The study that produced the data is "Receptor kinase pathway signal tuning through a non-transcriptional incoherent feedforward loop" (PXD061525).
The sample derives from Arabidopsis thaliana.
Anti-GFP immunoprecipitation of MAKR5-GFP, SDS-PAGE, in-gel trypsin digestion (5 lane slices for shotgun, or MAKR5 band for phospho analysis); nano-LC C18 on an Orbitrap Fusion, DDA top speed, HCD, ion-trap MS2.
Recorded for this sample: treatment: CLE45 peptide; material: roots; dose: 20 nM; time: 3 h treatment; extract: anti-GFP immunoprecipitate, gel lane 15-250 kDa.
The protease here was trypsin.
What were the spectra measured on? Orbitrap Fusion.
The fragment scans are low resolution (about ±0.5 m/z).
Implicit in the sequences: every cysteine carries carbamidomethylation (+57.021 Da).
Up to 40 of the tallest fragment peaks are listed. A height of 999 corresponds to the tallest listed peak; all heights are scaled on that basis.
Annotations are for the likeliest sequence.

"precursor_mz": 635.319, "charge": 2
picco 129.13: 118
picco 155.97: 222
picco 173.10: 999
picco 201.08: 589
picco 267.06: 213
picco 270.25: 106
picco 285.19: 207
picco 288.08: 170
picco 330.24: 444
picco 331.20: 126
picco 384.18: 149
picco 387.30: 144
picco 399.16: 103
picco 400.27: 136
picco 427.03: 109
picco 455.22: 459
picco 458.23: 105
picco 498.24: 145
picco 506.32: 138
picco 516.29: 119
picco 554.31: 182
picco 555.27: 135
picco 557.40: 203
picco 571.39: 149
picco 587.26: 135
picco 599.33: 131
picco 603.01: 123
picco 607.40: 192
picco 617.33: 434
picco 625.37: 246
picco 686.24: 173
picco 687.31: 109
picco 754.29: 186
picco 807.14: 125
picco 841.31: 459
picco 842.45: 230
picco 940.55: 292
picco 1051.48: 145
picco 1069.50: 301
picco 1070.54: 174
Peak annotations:
- 155.97: y1 +H
- 285.19: y2 +E
- 384.18: y3 +V
- 455.22: y4 +A
- 554.31: y5 +V
- 625.37: y6 +A
- 754.29: y7 +E
- 841.31: y8 +S
- 940.55: y9 +V
- 1069.50: y10 +E
- 201.08: b2 +SI
- 330.24: b3 +E
- 516.29: b5 +VS
- 267.06: y2-H2O
- 607.40: y6-H2O
- 1051.48: y10-H2O
- 498.24: b5-H2O
- 173.10: a2
- 842.45: y8 isotope
- 1070.54: y10 isotope
Match: SIEVSEAVAVEH
Posterior probability: 99%
Molecular formula: C54H88N14O21
Monoisotopic mass: 1268.6248 Da
Matched intensity: 67%
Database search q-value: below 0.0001
Measured neutral mass: 1268.623 Da